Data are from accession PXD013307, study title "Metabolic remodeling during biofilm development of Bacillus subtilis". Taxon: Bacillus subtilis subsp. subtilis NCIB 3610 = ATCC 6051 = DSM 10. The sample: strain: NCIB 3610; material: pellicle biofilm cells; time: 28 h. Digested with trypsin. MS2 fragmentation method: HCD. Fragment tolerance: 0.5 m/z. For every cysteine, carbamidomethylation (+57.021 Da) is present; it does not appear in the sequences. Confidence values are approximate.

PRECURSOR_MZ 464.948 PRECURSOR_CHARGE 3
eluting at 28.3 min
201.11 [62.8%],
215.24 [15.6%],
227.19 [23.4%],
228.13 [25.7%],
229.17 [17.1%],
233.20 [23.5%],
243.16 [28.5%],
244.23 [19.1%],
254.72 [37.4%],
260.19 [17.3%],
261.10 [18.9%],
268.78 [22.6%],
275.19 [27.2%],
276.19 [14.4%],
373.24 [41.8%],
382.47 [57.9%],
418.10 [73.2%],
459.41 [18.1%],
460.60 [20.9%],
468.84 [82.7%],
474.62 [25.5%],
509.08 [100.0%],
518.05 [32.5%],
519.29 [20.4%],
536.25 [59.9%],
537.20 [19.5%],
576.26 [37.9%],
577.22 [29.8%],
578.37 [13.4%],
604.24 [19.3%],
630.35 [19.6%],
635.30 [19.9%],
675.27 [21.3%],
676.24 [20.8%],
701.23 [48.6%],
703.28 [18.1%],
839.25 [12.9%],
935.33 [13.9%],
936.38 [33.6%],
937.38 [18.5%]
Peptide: IREHVQAISVLK
Est. probability: 99%
Share of listed intensity explained: 31%
Cleavages seen: 7 of 11
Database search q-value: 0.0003
Source protein: Glutamate 5-kinase 1 (proB, P39820)
Position in protein: 27-38
Species: Bacillus subtilis
Residues the ladder does not order: I1-H4, L11-K12
Peak identities:
mz,ion
260.19,y2
630.35,y6
536.25,b4
268.78,b4++
635.30,b5
382.47,b6++
418.10,b7++
474.62,b8++
518.05,b9++
243.16,y2-NH3
537.20,b4 13C